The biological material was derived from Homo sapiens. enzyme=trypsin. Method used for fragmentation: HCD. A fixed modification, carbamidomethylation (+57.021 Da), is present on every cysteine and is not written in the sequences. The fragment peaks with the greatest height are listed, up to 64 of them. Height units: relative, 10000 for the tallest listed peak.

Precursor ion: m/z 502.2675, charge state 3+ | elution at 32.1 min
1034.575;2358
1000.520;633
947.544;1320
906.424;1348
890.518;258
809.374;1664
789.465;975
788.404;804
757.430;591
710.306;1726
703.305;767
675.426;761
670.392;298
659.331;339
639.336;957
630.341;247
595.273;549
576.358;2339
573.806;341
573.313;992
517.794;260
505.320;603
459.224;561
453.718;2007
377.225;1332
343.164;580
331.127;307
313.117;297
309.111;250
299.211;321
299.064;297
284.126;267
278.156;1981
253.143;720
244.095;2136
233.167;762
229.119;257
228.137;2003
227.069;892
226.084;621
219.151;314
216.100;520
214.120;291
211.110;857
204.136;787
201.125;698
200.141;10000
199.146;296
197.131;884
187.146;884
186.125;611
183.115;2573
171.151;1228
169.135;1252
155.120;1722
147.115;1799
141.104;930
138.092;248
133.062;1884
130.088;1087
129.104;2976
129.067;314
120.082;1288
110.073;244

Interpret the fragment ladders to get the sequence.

The precursor's neutral mass is 1503.781 Da, given m/z 502.2675 and charge 3+.

y series, C-terminal end first, starting from the mass of water plus a proton (19.018):
y1 147.115: +128.097 = K
y2 278.156: +131.041 = M
y3 377.225: +99.069 = V
y4 505.320: +128.095 = K
y5 576.358: +71.038 = A
y6 675.426: +99.068 = V
y7 789.465: +114.039 = N
y8 890.518: +101.053 = T
y9 947.544: +57.026 = G
y10 1034.575: +87.031 = S
From the last y ion to the intact peptide (MH+): 470.21 = an unassigned stretch

The b series goes from the N-terminus, and its starting value is a proton (1.007):
b2 228.137: +227.130 = perhaps A + R, or L/I + N, or Q + V (order unknown)
b3 343.164: +115.027 = D

Given the precursor mass, the b ion at 343.164 and the y ion at 1034.575 break bonds that are 128.06 apart: Q

That gives <227.130>DQSGTNVAKVMK; these steps do not settle the rest.

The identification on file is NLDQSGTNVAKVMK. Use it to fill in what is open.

NL accounts for the 227.130 gap (calc. 227.127).
Whole peptide: calculated 1503.772 Da, measured 1503.781.

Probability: 0.99
Ions assigned: 129.104 -> y1-H2O, 130.088 -> y1-NH3, 147.115 -> y1, 186.125 -> int(NV-CO), 200.141 -> a2, 201.125 -> int(LD-CO), 211.110 -> b2-NH3, 214.120 -> int(NV), 216.100 -> int(QS), 228.137 -> b2, 229.119 -> int(LD), 244.095 -> int(DQ), 278.156 -> y2, 299.211 -> int(VAK), 313.117 -> int(DQS-H2O), 331.127 -> int(DQS), 343.164 -> b3, 377.225 -> y3, 505.320 -> y4, 517.794 -> y10++, 573.313 -> y11-NH3++, 576.358 -> y5, 639.336 -> y12++, 675.426 -> y6, 789.465 -> y7, 890.518 -> y8, 947.544 -> y9, 1034.575 -> y10